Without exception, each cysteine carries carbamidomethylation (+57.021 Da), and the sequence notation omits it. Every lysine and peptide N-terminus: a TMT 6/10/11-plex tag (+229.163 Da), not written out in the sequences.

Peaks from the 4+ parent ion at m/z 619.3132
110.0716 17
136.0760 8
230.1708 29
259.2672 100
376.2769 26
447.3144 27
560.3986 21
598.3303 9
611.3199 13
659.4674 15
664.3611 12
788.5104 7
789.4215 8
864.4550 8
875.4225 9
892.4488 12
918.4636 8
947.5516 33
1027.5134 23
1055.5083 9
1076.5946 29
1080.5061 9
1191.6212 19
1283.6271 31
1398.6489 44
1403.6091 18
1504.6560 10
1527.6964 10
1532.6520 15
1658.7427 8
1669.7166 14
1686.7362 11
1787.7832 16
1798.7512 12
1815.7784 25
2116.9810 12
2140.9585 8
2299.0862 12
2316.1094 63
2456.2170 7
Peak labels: no ion series assigned
Peptide: unidentified

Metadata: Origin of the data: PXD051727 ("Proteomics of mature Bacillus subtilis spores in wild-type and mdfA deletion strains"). The sample comes from Bacillus subtilis PY79. Sample details: strain: PY79; material: mature spores; extract: high pH reversed-phase peptide fraction; fraction: 1. The proteins had been digested by trypsin. Source instrument: Orbitrap Fusion.